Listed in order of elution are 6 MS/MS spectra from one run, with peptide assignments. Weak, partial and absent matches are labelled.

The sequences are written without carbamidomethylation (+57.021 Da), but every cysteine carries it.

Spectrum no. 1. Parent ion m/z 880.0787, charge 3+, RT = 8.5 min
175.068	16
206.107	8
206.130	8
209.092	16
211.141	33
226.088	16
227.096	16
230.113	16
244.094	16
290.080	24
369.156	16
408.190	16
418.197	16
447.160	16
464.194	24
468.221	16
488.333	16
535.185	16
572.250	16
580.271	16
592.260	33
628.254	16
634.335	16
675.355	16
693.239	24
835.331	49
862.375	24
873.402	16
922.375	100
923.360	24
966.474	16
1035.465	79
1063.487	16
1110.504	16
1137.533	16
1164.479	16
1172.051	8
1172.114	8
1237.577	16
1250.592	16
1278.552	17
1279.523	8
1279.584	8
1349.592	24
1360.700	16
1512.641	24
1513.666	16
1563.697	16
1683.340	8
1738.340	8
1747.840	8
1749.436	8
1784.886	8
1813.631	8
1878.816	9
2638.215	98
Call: NKPIEFFNEGLANELSQDGACER
Match confidence: 90%
Modifications: only the fixed ones
Molecular formula: C112H172N32O40S
Intensity explained: 48%
Backbone bonds with an ion: 9 of 22
Observed mass: 2637.214 Da
Assignments: y8 = 922.375; p = 2638.215; y9 = 1035.465; y7 = 835.331; y5 = 592.260; y3 = 464.194; y12 = 1349.592; y11 = 1278.552; y16-NH3++ = 873.402; DGA internal = 244.094; y3-NH3 = 447.160; b10-NH3++ = 580.271; PIEFF internal = 634.335; b17++ = 966.474; y10 = 1164.479; b12 = 1360.700

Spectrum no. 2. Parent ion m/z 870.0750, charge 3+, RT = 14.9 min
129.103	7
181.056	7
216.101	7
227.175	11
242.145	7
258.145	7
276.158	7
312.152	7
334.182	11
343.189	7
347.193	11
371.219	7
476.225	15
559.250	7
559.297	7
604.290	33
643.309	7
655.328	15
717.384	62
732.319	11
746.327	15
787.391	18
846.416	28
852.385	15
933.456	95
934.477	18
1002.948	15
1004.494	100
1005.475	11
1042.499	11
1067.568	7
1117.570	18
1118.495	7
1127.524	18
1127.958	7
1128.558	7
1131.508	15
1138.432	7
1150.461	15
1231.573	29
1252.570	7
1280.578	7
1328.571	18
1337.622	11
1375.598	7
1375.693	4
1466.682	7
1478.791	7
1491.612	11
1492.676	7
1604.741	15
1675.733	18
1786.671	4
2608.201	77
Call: ILQSES(ph)FKEEGYLASELQEAEK
Match confidence: 60%
Other contenders: ILQS(ph)ESFKEEGYLASELQEAEK - 40%
The fragments leave the site open.
Observed mass: 2607.203 Da
Assignments for the leading candidate: y9 = 1004.494; y8 = 933.456; p = 2608.201; y6 = 717.384; y5 = 604.290; b21++ = 1231.573; y7 = 846.416; y10 = 1117.570; b7-H3PO4 = 787.391; y19++ = 1127.524; b11 = 1328.571; b14 = 1675.733; y4 = 476.225; b12++ = 746.327; b17++ = 1002.948; b19++ = 1131.508; b13 = 1604.741; b2 = 227.175; y3 = 347.193; y12 = 1337.622; b12 = 1491.612; y1-H2O = 129.103; QS internal = 216.101; LQ internal = 242.145; y2-H2O = 258.145; y2 = 276.158; y10++ = 559.297; y19-H2O++ = 1118.495; y13 = 1466.682

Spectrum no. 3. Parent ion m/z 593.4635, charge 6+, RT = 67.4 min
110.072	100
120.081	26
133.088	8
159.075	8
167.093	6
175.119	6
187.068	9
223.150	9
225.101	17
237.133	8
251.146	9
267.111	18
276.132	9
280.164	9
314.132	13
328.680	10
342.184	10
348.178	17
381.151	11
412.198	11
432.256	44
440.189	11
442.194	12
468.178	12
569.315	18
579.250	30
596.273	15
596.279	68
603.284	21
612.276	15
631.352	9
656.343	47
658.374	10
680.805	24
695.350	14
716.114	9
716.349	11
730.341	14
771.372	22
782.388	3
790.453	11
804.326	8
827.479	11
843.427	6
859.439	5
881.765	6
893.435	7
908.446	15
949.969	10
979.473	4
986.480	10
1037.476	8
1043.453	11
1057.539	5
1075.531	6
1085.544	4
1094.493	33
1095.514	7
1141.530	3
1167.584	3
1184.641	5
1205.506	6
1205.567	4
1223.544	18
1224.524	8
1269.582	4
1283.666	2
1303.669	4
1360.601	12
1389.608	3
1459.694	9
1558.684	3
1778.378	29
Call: KSENHVFADAIGHHIQNVVVHEGEHDSHGSIR
Match confidence: 90%
Modifications: none
Molecular formula: C152H231N51O49
Intensity explained: 72%
Backbone bonds with an ion: 17 of 31
Observed mass: 3554.737 Da
Assignments: imm H = 110.072; b5 = 596.279; y6 = 656.343; y4 = 432.256; y10 = 1094.493; b5-NH3 = 579.250; p++ = 1778.378; imm F = 120.081; y12++ = 680.805; y7 = 771.372; y11 = 1223.544; HE internal = 267.111; y5 = 569.315; SH internal = 225.101; b6++ = 348.178; y8 = 908.446; y11++ = 612.276; y13++ = 730.341; b6 = 695.350; SENH internal = 468.178; b4-NH3 = 442.194; y12 = 1360.601; ENH internal = 381.151; y6++ = 328.680; QNV internal = 342.184; b17++ = 949.969; AD internal = 187.068; HI internal = 251.146; AD-CO internal = 159.075; HV internal = 237.133; y9 = 1037.476; y10 isotope = 1095.514; y1 = 175.119; y23+++ = 843.427; y24+++ = 881.765; y19++ = 1075.531

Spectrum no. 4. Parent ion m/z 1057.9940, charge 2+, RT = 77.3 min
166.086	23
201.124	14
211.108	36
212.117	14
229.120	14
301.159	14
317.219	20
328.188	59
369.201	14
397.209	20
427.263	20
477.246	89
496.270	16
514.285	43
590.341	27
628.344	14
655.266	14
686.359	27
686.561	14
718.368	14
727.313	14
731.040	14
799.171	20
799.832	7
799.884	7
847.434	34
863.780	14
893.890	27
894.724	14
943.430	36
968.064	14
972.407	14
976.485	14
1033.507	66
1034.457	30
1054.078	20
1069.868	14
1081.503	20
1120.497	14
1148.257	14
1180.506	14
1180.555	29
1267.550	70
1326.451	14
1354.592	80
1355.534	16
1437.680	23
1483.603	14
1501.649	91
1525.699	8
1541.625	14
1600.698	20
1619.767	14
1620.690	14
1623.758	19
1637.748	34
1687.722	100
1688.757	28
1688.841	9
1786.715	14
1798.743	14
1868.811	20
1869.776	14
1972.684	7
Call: DIVVSVM(ox)SAMGEEQMCALK with an M+1 precursor
Match confidence: 70%
Observed mass: 2113.973 Da (M+1 peak)
Assignments: y15 = 1687.722; y13 = 1501.649; y12 = 1354.592; y11 = 1267.550; b3 = 328.188; b5 = 514.285; b2-H2O = 211.108; y17++ = 943.430; b8 = 847.434; y16++ = 893.890; b4 = 427.263; y14 = 1600.698; y17-NH3 = 1868.811; b15 = 1623.758; b5-H2O = 496.270; a2 = 201.124; b2 = 229.120; y13-H2O = 1483.603

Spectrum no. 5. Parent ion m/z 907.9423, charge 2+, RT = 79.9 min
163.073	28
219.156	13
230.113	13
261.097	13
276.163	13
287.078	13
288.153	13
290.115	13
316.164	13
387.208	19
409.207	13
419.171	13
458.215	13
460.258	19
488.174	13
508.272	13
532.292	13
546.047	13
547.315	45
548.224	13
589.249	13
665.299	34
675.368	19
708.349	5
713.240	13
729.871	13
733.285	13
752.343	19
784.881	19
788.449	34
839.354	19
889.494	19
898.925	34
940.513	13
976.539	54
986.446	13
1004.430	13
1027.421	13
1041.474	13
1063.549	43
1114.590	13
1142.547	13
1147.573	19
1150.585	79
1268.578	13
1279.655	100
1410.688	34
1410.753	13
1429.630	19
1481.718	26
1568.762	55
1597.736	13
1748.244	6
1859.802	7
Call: FVSAMESSSTIQSEIAK
Match confidence: 99%
Modifications: none
Molecular formula: C77H127N19O29S
Intensity explained: 67%
Backbone bonds with an ion: 13 of 16
Observed mass: 1813.870 Da
Assignments: y12 = 1279.655; y11 = 1150.585; y15 = 1568.762; y9 = 976.539; y5 = 547.315; y10 = 1063.549; y13 = 1410.688; p-H2O++ = 898.925; b6 = 665.299; y7 = 788.449; y14 = 1481.718; b4-H2O = 387.208; y4 = 460.258; y6 = 675.368; b7 = 752.343; y15++ = 784.881; b8 = 839.354; y8 = 889.494; a2 = 219.156; SAM internal = 290.115; b3-H2O = 316.164; y10++ = 532.292; b10 = 1027.421; b12 = 1268.578; b15 = 1597.736

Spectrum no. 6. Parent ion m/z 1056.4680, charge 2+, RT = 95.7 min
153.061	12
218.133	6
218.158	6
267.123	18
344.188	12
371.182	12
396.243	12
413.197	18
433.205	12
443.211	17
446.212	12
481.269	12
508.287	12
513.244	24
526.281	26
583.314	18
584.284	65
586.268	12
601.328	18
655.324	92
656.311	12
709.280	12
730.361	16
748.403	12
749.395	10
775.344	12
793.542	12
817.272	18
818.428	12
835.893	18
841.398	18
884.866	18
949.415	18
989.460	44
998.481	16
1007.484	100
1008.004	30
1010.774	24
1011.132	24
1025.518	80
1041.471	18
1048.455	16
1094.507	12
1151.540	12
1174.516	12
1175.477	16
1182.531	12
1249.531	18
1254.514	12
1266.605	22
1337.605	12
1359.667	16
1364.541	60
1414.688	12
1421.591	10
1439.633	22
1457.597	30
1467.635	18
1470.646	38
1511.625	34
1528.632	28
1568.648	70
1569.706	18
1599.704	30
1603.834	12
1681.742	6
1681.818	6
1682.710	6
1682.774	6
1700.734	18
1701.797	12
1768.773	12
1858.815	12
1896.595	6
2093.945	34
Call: TLESLGFDGS(ph)PSSVAATQQH
Match confidence: 95%
Modifications: phosphorylation on S10
Molecular formula: C86H135N24O36P
Intensity explained: 68%
Backbone bonds with an ion: 13 of 19
Observed mass: 2110.921 Da
Assignments: p-H3PO4++ = 1007.484; y6 = 655.324; y10 = 1025.518; y15 = 1568.648; y5 = 584.284; y13 = 1364.541; b10-H3PO4 = 989.460; y15-H3PO4 = 1470.646; y14 = 1511.625; b16 = 1599.704; b14 = 1457.597; b15 = 1528.632; b5-H2O = 526.281; y4 = 513.244; y13-H3PO4 = 1266.605; b14-H2O = 1439.633; b4-H2O = 413.197; b6-H2O = 583.314; b6 = 601.328; y17-H3PO4++ = 835.893; y8 = 841.398; y17++ = 884.866; y18++ = 949.415; y12 = 1249.531; b17 = 1700.734; b7-H2O = 730.361; y11-NH3 = 1175.477; b14-H3PO4 = 1359.667; y17 = 1768.773; b3 = 344.188; LGFD internal = 433.205; b7 = 748.403; y11-H3PO4 = 1094.507; y12-H3PO4 = 1151.540; y11-H2O = 1174.516; b19-H3PO4 = 1858.815; b7 isotope = 749.395; y16 = 1681.742; b17-H2O = 1682.710

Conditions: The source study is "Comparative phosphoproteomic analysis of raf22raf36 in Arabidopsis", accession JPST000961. The sample under study is from Arabidopsis thaliana. The study examines how the Raf-like kinases Raf36 and Raf22, which act downstream of SnRK2 kinases, shape abscisic acid (ABA) signalling in Arabidopsis. Phosphoproteomes of wild-type and raf22raf36-1 double mutant plants were compared to find proteins phosphorylated downstream of these kinases. Proteins were cut into peptides with trypsin. The peptides were measured on TripleTOF 5600.